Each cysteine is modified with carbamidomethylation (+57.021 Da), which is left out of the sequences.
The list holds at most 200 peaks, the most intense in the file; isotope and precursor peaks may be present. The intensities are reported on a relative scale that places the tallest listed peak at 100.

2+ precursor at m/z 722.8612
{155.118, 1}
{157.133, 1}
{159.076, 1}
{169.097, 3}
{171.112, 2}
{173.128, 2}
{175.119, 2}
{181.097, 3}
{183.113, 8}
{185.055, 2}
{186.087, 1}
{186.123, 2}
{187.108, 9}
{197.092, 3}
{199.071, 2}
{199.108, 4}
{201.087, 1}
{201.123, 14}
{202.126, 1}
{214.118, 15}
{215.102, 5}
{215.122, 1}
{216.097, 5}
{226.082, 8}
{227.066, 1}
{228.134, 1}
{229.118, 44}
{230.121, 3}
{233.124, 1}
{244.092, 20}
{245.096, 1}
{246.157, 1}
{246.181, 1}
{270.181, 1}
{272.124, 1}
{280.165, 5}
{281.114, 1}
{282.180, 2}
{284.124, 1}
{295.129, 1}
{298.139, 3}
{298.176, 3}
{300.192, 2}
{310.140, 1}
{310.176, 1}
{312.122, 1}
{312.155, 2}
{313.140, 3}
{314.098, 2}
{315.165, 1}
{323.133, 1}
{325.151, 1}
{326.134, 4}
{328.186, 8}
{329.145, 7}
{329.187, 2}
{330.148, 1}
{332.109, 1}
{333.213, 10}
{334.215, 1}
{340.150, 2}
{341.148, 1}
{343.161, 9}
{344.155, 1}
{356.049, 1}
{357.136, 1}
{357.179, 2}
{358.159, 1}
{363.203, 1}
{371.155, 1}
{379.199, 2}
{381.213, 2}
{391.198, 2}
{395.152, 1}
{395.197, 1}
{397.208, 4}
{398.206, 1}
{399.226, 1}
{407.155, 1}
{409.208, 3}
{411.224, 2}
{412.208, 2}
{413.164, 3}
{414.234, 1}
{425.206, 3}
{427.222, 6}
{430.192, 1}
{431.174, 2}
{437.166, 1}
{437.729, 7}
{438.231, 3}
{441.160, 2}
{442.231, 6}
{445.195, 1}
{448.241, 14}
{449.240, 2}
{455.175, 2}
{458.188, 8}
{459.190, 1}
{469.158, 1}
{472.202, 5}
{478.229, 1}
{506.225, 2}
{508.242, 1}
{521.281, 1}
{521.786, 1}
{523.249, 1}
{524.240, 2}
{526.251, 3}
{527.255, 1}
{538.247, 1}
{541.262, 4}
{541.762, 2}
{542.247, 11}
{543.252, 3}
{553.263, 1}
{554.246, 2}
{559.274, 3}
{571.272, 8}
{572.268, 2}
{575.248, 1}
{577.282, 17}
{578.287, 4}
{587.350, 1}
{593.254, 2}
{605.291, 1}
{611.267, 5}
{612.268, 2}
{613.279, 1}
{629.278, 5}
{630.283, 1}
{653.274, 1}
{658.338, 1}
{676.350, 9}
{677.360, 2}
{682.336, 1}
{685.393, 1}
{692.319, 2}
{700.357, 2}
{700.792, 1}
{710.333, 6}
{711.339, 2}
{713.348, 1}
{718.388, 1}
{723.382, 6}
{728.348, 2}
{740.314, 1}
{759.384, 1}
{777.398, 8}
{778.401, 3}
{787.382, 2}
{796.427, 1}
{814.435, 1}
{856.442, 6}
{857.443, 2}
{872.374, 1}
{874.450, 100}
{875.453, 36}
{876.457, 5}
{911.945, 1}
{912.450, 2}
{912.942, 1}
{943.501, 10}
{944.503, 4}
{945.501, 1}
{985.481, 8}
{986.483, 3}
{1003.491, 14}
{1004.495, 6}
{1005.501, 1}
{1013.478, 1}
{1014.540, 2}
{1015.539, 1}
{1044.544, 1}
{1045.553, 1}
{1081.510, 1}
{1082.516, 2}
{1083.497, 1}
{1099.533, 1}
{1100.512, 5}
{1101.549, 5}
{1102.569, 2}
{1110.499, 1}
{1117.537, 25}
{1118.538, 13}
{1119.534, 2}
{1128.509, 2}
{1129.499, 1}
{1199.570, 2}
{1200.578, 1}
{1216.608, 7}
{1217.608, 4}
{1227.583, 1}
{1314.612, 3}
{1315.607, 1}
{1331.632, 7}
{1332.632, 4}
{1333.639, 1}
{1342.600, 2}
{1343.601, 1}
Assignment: IDVNEPTVEDSVK (confidence 99%)
Mods: none; Chemical formula: C61H101N15O25; Share of listed intensity explained: 74%; Backbone bonds with an ion: 11 of 12; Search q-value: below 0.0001; Organism: Ruegeria pomeroyi; Measured neutral mass: 1443.708 Da; Order not shown by the fragments: V12-K13
Matched peaks:
| m/z | ion |
|---|---|
| 246.181 | y2 |
| 333.213 | y3 |
| 448.241 | y4 |
| 577.282 | y5 |
| 676.350 | y6 |
| 777.398 | y7 |
| 874.450 | y8 |
| 437.729 | y8^2 |
| 1003.491 | y9 |
| 1117.537 | y10 |
| 559.274 | y10^2 |
| 1216.608 | y11 |
| 1331.632 | y12 |
| 229.118 | b2 |
| 328.186 | b3 |
| 442.231 | b4 |
| 571.272 | b5 |
| 658.338 | y6-18 |
| 759.384 | y7-18 |
| 856.442 | y8-18 |
| 985.481 | y9-18 |
| 1099.533 | y10-18 |
| 1100.512 | y10-17 |
| 1199.570 | y11-17 |
| 1314.612 | y12-17 |
| 310.176 | b3-18 |
| 425.206 | b4-17 |
| 553.263 | b5-18 |
| 554.246 | b5-17 |
| 201.123 | a2 |
| 300.192 | a3 |
| 414.234 | a4 |
| 169.097 | int. SV-18 |
| 171.112 | int. PT-28 |
| 181.097 | int. PT-18 |
| 186.123 | int. VN-28 |
| 187.108 | int. SV |
| 199.108 | int. PT |
| 214.118 | int. VN |
| 215.102 | int. DV |
| 216.097 | int. NE-28 |
| 226.082 | int. NE-18 |
| 244.092 | int. NE |
| 280.165 | int. PTV-18 |
| 298.176 | int. PTV |
| 314.098 | int. EDS-18 |
| 325.151 | int. VNE-18 |
| 329.145 | int. DVN |
| 332.109 | int. EDS |
| 343.161 | int. VNE |
| 431.174 | int. VEDS |
| 445.195 | int. TVED |
| 458.188 | int. DVNE |
| 542.247 | int. PTVED |
| 629.278 | int. PTVEDS |
| 202.126 | a2 iso1 |
| 215.122 | int. VN iso1 |
| 230.121 | b2 iso1 |
| 245.096 | int. NE iso1 |
| 329.187 | b3 iso1 |
| 330.148 | int. DVN iso1 |
| 334.215 | y3 iso1 |
| 438.231 | y8^2 iso1 |
| 449.240 | y4 iso1 |
| 459.190 | int. DVNE iso1 |
| 543.252 | int. PTVED iso1 |
| 578.287 | y5 iso1 |
| 630.283 | int. PTVEDS iso1 |
| 677.360 | y6 iso1 |
| 778.401 | y7 iso1 |
| 857.443 | y8-18 iso1 |
| 875.453 | y8 iso1 |
| 876.457 | y8 iso2 |
| 986.483 | y9-18 iso1 |
| 1004.495 | y9 iso1 |
| 1005.501 | y9 iso2 |
| 1118.538 | y10 iso1 |
| 1119.534 | y10 iso2 |
| 1200.578 | y11-17 iso1 |
| 1217.608 | y11 iso1 |
| 1315.607 | y12-17 iso1 |
| 1332.632 | y12 iso1 |
| 1333.639 | y12 iso2 |

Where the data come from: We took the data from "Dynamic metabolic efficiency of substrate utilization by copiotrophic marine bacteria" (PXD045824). Species in the dataset: Alteromonas macleodii and Ruegeria pomeroyi DSS-3. Conditions of this sample: strain: DSS-3; material: cells; medium: acetate. Cleavage enzyme: trypsin. The measurements were made on Orbitrap Fusion.